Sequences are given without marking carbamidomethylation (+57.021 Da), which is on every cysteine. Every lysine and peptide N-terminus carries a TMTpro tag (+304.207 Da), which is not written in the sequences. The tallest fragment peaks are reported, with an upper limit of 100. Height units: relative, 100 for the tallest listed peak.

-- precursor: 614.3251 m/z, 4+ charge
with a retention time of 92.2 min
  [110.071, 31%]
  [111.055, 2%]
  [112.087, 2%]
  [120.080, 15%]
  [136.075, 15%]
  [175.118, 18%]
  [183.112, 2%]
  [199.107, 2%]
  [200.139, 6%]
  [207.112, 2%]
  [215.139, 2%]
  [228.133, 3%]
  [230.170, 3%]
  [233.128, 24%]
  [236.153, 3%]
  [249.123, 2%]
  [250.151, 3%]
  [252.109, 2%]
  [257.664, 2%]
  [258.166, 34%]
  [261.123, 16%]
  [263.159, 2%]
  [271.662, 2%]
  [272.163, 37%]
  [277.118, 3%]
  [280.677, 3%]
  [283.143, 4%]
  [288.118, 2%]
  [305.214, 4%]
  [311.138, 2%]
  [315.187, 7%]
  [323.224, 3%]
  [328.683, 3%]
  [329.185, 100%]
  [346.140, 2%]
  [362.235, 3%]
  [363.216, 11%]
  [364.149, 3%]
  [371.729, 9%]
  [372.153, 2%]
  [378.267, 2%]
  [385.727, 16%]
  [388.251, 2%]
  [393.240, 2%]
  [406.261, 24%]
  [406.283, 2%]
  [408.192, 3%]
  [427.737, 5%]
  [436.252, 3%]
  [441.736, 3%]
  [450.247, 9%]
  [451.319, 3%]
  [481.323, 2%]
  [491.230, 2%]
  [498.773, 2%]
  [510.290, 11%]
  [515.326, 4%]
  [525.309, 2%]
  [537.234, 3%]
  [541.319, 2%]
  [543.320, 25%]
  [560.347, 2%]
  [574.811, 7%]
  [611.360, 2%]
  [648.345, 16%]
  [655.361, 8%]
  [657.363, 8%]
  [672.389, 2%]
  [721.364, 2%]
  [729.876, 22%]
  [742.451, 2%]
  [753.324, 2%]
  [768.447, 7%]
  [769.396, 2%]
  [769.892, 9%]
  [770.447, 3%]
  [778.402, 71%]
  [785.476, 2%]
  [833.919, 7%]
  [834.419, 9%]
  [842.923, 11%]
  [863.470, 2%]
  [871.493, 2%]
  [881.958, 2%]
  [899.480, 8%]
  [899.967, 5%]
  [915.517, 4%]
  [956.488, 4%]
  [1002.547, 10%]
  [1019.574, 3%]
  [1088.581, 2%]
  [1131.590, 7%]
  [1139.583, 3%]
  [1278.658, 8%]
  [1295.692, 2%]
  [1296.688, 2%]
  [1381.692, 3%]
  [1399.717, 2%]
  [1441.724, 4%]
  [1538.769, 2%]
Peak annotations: 175.118 y_1 +R, 672.389 y_5, 785.476 y_6 +I, 393.240 y_6(2+), 1019.574 y_8 +SF, 510.290 y_8(2+), 574.811 y_9(2+) +E, 1295.692 y_10 +F, 648.345 y_10(2+), 729.876 y_11(2+) +Y, 778.402 y_12(2+) +P, 842.923 y_13(2+) +E, 956.488 y_15(2+) +NL, 406.261 b_1 +T, 543.320 b_2 +H, 272.163 b_2(2+), 657.363 b_3 +N, 329.185 b_3(2+), 770.447 b_4 +L, 385.727 b_4(2+), 450.247 b_5(2+) +E, 498.773 b_6(2+) +P, 541.319 y_4-NH3, 655.361 y_5-NH3, 768.447 y_6-NH3, 915.517 y_7-NH3, 1002.547 y_8-NH3, 1131.590 y_9-NH3, 1278.658 y_10-NH3, 1441.724 y_11-NH3, 721.364 y_11-NH3(2+), 1538.769 y_12-NH3, 769.396 y_12-H2O(2+), 769.892 y_12-NH3(2+), 833.919 y_13-H2O(2+), 525.309 b_2-H2O, 263.159 b_2-H2O(2+), 441.736 b_5-NH3(2+), 378.267 a_1, 515.326 a_2, 742.451 a_4, 200.139 internal NL-CO, 228.133 internal NL, 233.128 internal PY-CO, 249.123 internal FE-CO, 252.109 internal HN, 261.123 internal PY, 277.118 internal FE, 283.143 internal YF-CO, 311.138 internal YF, 346.140 internal FES-H2O, 364.149 internal FES, 408.192 internal PYF, 537.234 internal EPYF, 110.071 imm. H, 112.087 imm. R-NH3, 120.080 imm. F, 136.075 imm. Y, 305.214 cleaved tag, 834.419 y_13-H2O(2+) 13C, 1296.688 y_10 13C
Rank 1: THNLEPYFESFINNLRR (0.99)
Mods: only the fixed ones | Elemental formula: C105[13C]7H169N29[15N]2O31 | Mass error: -2.6 ppm | Matched intensity: 81% | Cleavages seen: 12 of 16 | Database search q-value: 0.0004 | Protein: Keratin, type II cytoskeletal 1 (KRT1, P04264) | Position in protein: 224-240 | Neutral mass: 2453.271 Da | Residues the ladder does not order: S10-F11, N13-R16

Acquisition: The biological source of the sample is Homo sapiens. Digestion protease: trypsin. Recorded with HCD fragmentation (instrument: Orbitrap Exploris 480).